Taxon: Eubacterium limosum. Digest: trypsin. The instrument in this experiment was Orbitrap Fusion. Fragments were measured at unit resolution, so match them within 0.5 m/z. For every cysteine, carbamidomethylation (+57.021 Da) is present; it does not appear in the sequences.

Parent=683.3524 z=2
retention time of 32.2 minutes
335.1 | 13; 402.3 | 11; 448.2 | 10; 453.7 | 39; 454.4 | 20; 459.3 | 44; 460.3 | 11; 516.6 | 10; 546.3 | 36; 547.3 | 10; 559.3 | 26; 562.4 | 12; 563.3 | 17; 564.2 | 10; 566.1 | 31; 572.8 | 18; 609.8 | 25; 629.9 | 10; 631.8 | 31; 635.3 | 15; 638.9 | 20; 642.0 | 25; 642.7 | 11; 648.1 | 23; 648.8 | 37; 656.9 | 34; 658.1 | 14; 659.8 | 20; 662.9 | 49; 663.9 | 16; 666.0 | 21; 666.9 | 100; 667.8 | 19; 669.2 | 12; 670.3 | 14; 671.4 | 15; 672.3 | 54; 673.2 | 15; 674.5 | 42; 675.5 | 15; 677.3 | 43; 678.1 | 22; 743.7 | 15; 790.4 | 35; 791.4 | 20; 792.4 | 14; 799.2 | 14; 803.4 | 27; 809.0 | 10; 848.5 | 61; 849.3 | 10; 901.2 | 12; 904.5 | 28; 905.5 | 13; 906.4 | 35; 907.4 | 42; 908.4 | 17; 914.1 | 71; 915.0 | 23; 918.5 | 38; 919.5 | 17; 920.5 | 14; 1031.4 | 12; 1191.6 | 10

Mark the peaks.
402.3: y3+, 459.3: y4+, 546.3: y5+, 677.3: y6+, 790.4: y7+, 918.5: y9+, 335.1: b3+, 448.2: b4+, 907.4: b9+, 1191.6: b12+, 559.3: b6-NH3+, 671.4: b7-H2O+, 672.3: b7-NH3+, 803.4: b8-NH3+, 674.5: precursor-H2O++, 460.3: y4+ M+1, 547.3: y5+ M+1, 673.2: b7-NH3+ M+1, 678.1: y6+ M+1, 791.4: y7+ M+1, 908.4: b9+ M+1, 919.5: y9+ M+1

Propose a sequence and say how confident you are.
GNYLGAIMSGQVR, 0.99